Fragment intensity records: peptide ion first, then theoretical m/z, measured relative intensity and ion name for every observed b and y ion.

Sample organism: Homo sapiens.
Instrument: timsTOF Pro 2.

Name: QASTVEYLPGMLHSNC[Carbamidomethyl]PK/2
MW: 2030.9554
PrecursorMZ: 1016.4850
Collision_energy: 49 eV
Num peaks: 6
518.239 100 y4
616.294 85 b6
742.330 17 y6
779.357 59 b7
855.414 72 y7
1140.529 79 y10

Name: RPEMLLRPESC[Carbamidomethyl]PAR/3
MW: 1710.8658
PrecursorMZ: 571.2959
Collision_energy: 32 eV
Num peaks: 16
343.209 33 y3
383.204 75 b3
408.687 88 y7^2+
448.760 90 b7^2+
514.244 31 b4
561.808 59 b9^2+
590.271 60 y5
605.324 46 b10^2+
627.328 62 b5
665.342 83 y11^2+
685.339 90 b11^2+
719.314 48 y6
729.863 52 y12^2+
769.384 78 b13^2+
778.390 61 y13^2+
816.367 100 y7

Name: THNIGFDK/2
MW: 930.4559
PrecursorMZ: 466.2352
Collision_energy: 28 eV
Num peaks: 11
239.114 60 b2
262.140 56 y2
353.157 99 b3
409.208 64 y3
466.230 94 y4
466.241 61 b4
523.262 36 b5
579.314 100 y5
670.331 42 b6
693.357 50 y6
830.416 32 y7

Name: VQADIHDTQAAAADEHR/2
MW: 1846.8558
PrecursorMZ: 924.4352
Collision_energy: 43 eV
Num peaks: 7
627.284 83 y5
698.322 60 y6
779.368 66 b7
1008.474 100 b9
1069.502 58 y10
1184.529 41 y11
1321.588 10 y12

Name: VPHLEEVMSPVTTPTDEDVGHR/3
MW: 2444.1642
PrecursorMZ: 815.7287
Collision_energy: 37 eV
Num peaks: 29
334.187 47 b3
369.199 24 y3
468.268 43 y4
511.752 73 b9^2+
513.236 100 y9^2+
560.279 43 b10^2+
563.760 23 y10^2+
583.295 36 y5
609.813 42 b11^2+
614.284 45 y11^2+
660.337 62 b12^2+
705.357 21 b6
712.337 32 y6
712.344 39 y13^2+
755.860 26 y14^2+
804.425 23 b7
827.364 43 y7
870.915 28 y16^2+
928.412 24 y8
935.436 21 y17^2+
935.466 32 b8
1022.498 37 b9
1025.465 40 y9
1125.029 36 y20^2+
1126.512 30 y10
1218.619 22 b11
1227.560 28 y11
1319.666 31 b12
1420.714 30 b13

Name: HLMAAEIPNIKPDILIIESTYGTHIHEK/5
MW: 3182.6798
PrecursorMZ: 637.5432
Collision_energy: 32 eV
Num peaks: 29
251.150 52 b2
382.191 75 b3
383.699 71 b7^2+
411.217 74 y7^2+
413.214 50 y3
453.228 50 b4
524.265 66 b5
526.298 35 y4
586.788 99 y10^2+
651.310 67 y11^2+
653.308 47 b6
663.357 60 y5
707.852 53 y12^2+
715.877 33 b13^2+
764.394 67 y13^2+
764.405 52 y6
766.392 100 b7
772.419 83 b14^2+
821.426 28 y7
828.961 60 b15^2+
863.444 24 b8
977.487 27 b9
984.490 41 y8
1085.537 12 y9
1090.571 34 b10
1104.107 40 y19^2+
1172.569 39 y10
1301.612 12 y11
1315.719 52 b12

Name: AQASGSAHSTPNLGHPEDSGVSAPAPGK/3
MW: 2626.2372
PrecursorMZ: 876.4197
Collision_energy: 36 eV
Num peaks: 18
301.187 32 y3
469.277 43 y5
555.252 53 b12^2+
573.263 43 b7
703.339 73 y15^2+
710.322 43 b8
797.354 49 b9
879.396 68 b18^2+
898.401 48 b10
959.469 47 y20^2+
1000.956 55 b21^2+
1027.998 74 y21^2+
1079.991 53 b23^2+
1164.036 100 b25^2+
1211.590 15 y13
1212.562 40 b26^2+
1279.603 41 b14
1416.661 10 b15

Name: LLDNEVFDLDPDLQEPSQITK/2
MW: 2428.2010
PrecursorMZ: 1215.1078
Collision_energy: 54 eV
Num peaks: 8
456.245 35 b4
585.288 39 b5
673.388 100 y6
684.356 28 b6
946.452 30 b8
1059.536 94 b9
1174.563 49 b10
1255.653 64 y11

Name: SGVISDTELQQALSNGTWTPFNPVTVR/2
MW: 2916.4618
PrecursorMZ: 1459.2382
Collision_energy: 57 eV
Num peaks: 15
357.213 99 b4
375.235 68 y3
571.356 66 y5
685.399 60 y6
789.362 57 b8
832.468 35 y7
902.447 26 b9
929.520 100 y8
1030.568 83 y9
1158.564 55 b11
1216.647 40 y10
1229.601 41 b12
1317.695 39 y11
1429.717 44 b14
1575.791 22 y14

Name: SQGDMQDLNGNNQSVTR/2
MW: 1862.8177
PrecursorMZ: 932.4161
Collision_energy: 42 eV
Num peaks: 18
276.167 53 y2
375.235 100 y3
388.146 42 b4
462.267 54 y4
519.187 43 b5
590.326 40 y5
647.245 64 b6
704.369 38 y6
762.272 99 b7
818.411 62 y7
875.356 28 b8
875.433 27 y8
989.476 61 y9
1046.421 11 b10
1102.560 66 y10
1217.587 26 y11
1345.646 23 y12
1476.686 30 y13

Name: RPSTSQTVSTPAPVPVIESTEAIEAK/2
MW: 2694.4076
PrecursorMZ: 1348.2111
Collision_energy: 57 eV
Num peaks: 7
758.379 56 b7
761.404 100 y7
1045.527 77 b10
1213.617 68 b12
1286.684 54 y12
1310.670 60 b13
1650.895 41 y16

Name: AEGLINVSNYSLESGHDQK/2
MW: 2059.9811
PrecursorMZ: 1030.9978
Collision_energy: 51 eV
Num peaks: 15
275.171 59 y2
371.193 71 b4
484.277 46 b5
527.257 74 y4
598.320 62 b6
671.311 43 y6
697.388 100 b7
800.353 73 y7
913.437 38 y8
1000.469 6 y9
1061.526 36 b10
1163.533 44 y10
1364.608 60 y12
1463.676 37 y13
1577.719 57 y14

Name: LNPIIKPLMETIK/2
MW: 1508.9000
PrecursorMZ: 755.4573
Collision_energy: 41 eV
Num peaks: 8
361.245 100 y3
438.271 82 b4
551.355 94 b5
831.464 70 y7
959.559 49 y8
1072.643 66 y9
1185.728 15 y10
1282.780 45 y11

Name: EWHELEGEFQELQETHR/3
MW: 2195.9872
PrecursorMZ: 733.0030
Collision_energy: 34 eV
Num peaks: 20
413.226 34 y3
453.188 45 b3
505.714 40 b8^2+
542.268 56 y4
582.231 59 b4
594.294 34 y9^2+
670.327 93 y5
687.326 16 y11^2+
695.315 38 b5
707.799 41 b11^2+
751.847 46 y12^2+
783.411 28 y6
808.389 37 y13^2+
824.357 58 b6
912.453 100 y7
941.440 43 y15^2+
1010.421 38 b8
1040.512 55 y8
1157.490 8 b9
1187.580 16 y9